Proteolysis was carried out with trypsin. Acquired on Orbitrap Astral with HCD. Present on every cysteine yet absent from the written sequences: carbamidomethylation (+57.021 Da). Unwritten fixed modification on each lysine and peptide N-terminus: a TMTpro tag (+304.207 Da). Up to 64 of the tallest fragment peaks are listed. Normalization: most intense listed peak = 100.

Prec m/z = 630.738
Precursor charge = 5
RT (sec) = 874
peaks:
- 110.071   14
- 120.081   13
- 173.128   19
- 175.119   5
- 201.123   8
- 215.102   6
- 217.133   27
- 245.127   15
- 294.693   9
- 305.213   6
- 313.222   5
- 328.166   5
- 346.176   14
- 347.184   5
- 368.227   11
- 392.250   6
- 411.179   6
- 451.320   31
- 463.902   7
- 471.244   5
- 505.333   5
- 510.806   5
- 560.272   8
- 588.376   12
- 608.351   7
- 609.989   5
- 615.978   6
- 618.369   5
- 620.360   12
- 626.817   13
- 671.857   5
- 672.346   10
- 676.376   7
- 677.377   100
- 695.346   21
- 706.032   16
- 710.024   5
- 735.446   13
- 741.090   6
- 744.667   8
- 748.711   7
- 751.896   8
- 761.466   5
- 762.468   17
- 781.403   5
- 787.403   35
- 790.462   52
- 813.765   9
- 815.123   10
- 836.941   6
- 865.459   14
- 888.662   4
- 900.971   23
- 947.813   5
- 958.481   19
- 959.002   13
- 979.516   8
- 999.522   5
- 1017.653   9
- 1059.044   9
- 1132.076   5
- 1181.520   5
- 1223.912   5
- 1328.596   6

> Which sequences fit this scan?
SLDGIPFTVDAGGLIHCIEDFHK
P(correct): 0.99
Other possibilities: none in contention

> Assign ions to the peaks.
m/z 451.32: y1
m/z 588.38: y2
m/z 294.69: y2++
m/z 735.45: y3
m/z 368.23: y3++
m/z 979.52: y5
m/z 626.82: y7++
m/z 695.35: y8++
m/z 463.90: y8+++
m/z 751.90: y9++
m/z 836.94: y11++
m/z 865.46: y12++
m/z 900.97: y13++
m/z 958.48: y14++
m/z 672.35: y15+++
m/z 706.03: y16+++
m/z 1132.08: y17++
m/z 787.40: y18+++
m/z 392.25: b1
m/z 505.33: b2
m/z 620.36: b3
m/z 677.38: b4
m/z 790.46: b5
m/z 762.47: a5
m/z 173.13: TV-CO internal
m/z 201.12: TV internal
m/z 215.10: VD internal
m/z 217.13: PF-CO internal
m/z 245.13: PF internal
m/z 328.17: PFT-H2O internal
m/z 346.18: PFT internal
m/z 411.18: IHC internal
m/z 560.27: PFTVD internal
m/z 110.07: Imm-H
m/z 120.08: Imm-F
m/z 305.21: whole tag

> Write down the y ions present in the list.
y1, y2, y3, y5, y7, y8, y9, y11, y12, y13, y14, y15, y16, y17 and y18.

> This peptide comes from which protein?
Lipoma-preferred partner (LPP, Q93052), residues 508 to 530.

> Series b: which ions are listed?
b1, b2, b3, b4 and b5.